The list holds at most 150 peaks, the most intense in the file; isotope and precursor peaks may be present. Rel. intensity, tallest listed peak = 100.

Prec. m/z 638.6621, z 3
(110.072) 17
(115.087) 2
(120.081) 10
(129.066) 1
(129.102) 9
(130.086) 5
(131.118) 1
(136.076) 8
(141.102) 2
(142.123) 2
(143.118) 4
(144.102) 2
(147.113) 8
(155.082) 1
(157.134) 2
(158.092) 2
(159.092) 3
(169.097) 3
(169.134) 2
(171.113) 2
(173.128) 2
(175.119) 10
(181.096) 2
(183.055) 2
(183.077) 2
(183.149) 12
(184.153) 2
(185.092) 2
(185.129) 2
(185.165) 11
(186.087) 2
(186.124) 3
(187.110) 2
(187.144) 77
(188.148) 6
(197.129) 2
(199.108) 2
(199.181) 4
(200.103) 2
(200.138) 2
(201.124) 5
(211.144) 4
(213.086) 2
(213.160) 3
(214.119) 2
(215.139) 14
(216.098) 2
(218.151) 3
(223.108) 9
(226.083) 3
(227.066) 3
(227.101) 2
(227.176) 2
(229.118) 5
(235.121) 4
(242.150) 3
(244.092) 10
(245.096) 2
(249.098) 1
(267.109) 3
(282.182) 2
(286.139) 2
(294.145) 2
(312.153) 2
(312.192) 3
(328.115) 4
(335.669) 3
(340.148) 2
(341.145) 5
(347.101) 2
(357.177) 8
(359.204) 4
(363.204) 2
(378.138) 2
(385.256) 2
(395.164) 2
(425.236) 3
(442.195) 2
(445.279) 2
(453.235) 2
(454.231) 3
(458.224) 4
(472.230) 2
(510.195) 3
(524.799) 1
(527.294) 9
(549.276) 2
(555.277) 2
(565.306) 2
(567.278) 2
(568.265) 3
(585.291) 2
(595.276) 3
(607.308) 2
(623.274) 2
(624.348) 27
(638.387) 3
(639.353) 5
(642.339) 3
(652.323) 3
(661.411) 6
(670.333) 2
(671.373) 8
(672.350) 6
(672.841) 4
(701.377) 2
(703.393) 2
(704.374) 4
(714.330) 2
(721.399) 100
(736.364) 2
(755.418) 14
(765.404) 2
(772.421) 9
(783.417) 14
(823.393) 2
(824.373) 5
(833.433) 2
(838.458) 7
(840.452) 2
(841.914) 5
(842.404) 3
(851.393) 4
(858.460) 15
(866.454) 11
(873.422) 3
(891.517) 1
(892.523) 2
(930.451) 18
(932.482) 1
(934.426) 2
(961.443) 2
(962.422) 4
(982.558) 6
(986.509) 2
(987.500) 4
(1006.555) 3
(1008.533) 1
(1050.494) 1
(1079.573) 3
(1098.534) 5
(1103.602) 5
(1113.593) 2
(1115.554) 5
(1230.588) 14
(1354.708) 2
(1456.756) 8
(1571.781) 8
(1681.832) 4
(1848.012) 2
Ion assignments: imm H at 110.072 | int PA-CO at 141.102 | y1-NH3 at 158.092 | int PA at 169.097 | y1 at 175.119 | int PS at 185.092 | a2 at 187.144 | a2 isotope at 188.148 | b2-H2O at 197.129 | int LL-CO at 199.181 | int DL-CO at 201.124 | b2 at 215.139 | int QD-CO at 216.098 | int LL at 227.176 | int DL at 229.118 | int HP at 235.121 | int LQ at 242.150 | int QD at 244.092 | int QD isotope at 245.096 | int EH-H2O at 249.098 | int EH at 267.109 | int LQD at 357.177 | y3 at 359.204 | int PPPA at 363.204 | b4 at 458.224 | int DQEH at 510.195 | y5 at 527.294 | y10-H2O^2 at 549.276 | y6 at 624.348 | y7-H2O at 703.393 | y7-NH3 at 704.374 | y7 at 721.399 | y8-H2O at 840.452 | y15-NH3^2 at 841.914 | y8 at 858.460 | y9 at 987.500 | y10-NH3 at 1098.534 | y10 at 1115.554 | y11 at 1230.588 | y13 at 1456.756 | y14 at 1571.781 | y15-H2O at 1681.832
Matches: {"TLQDLLDQEHPPPAPSR": 0.99}
Formula: C83H132N24O28; Mass error: +0.1 ppm; Intensity explained: 51%; Bonds covered: 12 of 16; Observed mass: 1912.964 Da; Residues whose order the peaks leave open: T1-L2, P13-A14, P15-S16

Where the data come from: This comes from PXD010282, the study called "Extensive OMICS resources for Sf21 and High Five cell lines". Species listed for the study: Spodoptera frugiperda and Trichoplusia ni. Experimental condition: strain: Sf21; material: cells; extract: tryptic peptides, high pH reversed-phase prefractionated; method: MaxQuant Andromeda peak list, HCD FTMS. The protease used was trypsin. The software merged each recognised isotope cluster into one peak at charge 1.